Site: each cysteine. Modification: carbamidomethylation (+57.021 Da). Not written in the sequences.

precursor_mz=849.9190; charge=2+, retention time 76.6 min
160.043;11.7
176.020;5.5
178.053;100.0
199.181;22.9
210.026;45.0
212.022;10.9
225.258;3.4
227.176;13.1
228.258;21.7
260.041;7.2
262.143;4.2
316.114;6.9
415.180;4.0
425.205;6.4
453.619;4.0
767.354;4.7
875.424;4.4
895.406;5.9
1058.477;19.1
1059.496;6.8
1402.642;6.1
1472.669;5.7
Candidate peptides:
#1 LLADEVYQDNIYDK (highly likely)
Elemental formula: C76H115N17O27 | Monoisotopic mass: 1697.8148 Da | Precursor error: +5.1 ppm | Precursor neutral mass: 1697.823 Da | Peptide ends: one end was not made by the enzyme | Residues whose order the peaks leave open: A3-V6, D9-I11, D13-K14
Fragment assignments: 199.181 a2; 227.176 b2; 262.143 y2; 316.114 internal ADE; 415.180 internal ADEV; 425.205 y3; 767.354 y6; 895.406 y7; 1058.477 y8; 1472.669 y12

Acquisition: Sample species: Temnothorax nylanderi. For digestion, trypsin was used. MS/MS on Q Exactive HF, fragmentation by HCD.